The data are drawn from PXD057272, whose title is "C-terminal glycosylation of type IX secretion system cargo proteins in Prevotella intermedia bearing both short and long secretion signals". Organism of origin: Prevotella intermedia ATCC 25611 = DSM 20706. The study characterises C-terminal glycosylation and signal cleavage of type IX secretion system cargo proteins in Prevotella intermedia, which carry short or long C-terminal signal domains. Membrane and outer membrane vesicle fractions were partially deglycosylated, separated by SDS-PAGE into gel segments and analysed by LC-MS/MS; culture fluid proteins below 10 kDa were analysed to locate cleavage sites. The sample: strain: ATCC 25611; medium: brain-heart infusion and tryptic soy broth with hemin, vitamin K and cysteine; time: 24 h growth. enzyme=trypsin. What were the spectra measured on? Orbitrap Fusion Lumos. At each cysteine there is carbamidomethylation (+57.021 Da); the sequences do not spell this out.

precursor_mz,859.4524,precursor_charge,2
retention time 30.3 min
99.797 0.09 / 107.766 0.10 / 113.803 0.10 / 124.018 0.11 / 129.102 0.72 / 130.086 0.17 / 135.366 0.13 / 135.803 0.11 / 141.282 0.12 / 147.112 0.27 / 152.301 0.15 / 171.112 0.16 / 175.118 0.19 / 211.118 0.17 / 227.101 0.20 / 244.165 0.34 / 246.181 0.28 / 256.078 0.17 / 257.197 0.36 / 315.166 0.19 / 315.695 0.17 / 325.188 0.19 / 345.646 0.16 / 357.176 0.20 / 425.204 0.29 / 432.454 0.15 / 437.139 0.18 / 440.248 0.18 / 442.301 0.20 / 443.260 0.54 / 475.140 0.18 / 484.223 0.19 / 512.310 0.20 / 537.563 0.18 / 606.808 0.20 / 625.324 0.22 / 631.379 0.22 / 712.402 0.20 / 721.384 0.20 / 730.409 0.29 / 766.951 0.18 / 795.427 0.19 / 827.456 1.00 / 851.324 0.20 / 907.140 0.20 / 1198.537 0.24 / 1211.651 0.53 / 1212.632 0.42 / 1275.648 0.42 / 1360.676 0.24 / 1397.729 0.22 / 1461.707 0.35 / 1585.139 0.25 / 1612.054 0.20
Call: KKGEPELSLDDM[Oxidation]LVK - 0.90
Molecular formula: C74H128N18O26S
Precursor mass error: -3.8 ppm
Explained intensity: 40%
Bonds covered: 5 of 14
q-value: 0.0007
Order not shown by the fragments: G3-E4, P5-D11, M12-L13
Explained peaks:
| m/z | ion |
|---|---|
| 147.112 | y1 +K |
| 246.181 | y2 +V |
| 1275.648 | y11 |
| 1461.707 | y13 +GE |
| 257.197 | b2 +KK |
| 443.260 | b4 +GE |
| 606.808 | b11^2+ |
| 129.102 | y1-H2O |
| 130.086 | y1-NH3 |
| 442.301 | y4-CH4SO |
| 1211.651 | y11-CH4SO |
| 827.456 | prec-CH4SO^2+ |
| 315.166 | int(KGE) |